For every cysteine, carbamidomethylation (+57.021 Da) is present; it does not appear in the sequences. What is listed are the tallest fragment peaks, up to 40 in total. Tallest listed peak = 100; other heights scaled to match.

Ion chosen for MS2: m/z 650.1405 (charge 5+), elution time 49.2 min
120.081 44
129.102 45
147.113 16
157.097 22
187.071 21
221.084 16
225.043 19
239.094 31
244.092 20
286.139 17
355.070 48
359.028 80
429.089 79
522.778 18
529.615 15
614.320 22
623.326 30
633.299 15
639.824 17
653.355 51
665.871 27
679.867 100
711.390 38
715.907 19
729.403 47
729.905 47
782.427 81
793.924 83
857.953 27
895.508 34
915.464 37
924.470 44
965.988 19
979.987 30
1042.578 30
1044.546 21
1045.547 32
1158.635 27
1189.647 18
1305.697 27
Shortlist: {"HDRPIRPQGSTIVEAGDEVFFIAASQHIR": 0.90}
Modifications: none; Elemental formula: C143H224N44O43; Monoisotopic mass: 3245.6694 Da; Explained intensity: 50%; Backbone bonds with an ion: 12 of 28; Protein: Trk system potassium uptake protein TrkA (trkA, P0AGJ0); Residues: 191-219; Organism: Escherichia coli; Order taken from the database: H1-T11, A15-G16, A24-R29
Explained peaks: 711.390 is y6, 782.427 is y7, 895.508 is y8, 1042.578 is y9, 1189.647 is y10, 623.326 is b11++, 679.867 is b12++, 729.403 is b13++, 793.924 is b14++, 529.615 is b14+++, 857.953 is b16++, 915.464 is b17++, 979.987 is b18++, 614.320 is b11-H2O++, 244.092 is int(AGD), 120.081 is immonium F, 729.905 is b13++ isotope

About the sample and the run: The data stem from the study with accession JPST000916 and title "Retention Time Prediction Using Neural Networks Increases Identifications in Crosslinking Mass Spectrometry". The sample was obtained from Escherichia coli. The sample: material: Fanconi anaemia monoubiquitin ligase complex; extract: SCX fractionation; fraction: SCX 25 to 28. The proteins underwent trypsin digestion. For these measurements the instrument was Q Exactive.